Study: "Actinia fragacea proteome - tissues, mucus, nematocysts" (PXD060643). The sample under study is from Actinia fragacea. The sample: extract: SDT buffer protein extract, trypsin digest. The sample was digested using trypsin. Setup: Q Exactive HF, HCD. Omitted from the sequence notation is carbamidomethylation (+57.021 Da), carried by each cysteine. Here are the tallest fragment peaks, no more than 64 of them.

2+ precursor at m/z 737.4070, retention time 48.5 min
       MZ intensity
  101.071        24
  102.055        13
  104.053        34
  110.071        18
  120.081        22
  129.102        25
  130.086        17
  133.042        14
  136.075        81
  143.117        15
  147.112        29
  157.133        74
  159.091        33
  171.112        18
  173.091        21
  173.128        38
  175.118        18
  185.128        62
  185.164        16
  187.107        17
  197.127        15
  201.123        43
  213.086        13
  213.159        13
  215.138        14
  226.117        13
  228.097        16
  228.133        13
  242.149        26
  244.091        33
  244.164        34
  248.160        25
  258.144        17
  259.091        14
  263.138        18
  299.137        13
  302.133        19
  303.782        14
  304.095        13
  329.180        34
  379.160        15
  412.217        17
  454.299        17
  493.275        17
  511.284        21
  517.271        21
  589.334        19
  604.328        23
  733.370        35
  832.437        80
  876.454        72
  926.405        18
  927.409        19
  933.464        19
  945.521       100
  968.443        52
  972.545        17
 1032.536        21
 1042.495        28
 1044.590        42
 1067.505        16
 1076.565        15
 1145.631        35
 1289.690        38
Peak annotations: {"147.11": "y1+ +K", "248.16": "y2+ +T", "604.33": "y5+ +NLE", "733.37": "y6+ +E", "832.44": "y7+ +V", "945.52": "y8+ +I", "1044.59": "y9+ +V", "1145.63": "y10+ +T", "1289.69": "y12+ +GS", "185.13": "b2+ +AL", "242.15": "b3+ +G", "329.18": "b4+ +S", "129.10": "y1-H2O+", "130.09": "y1-NH3+", "412.22": "b5-H2O+", "511.28": "b6-H2O+", "157.13": "a2+", "258.14": "internal-LGS", "102.06": "Imm-E"}
Top hit: ALGSTVIVENLETK (99%)
Mods: none
Error: -6.2 ppm
Matched intensity: 41%
Backbone bonds with an ion: 10 of 13
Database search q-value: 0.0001
Measured neutral mass: 1472.799 Da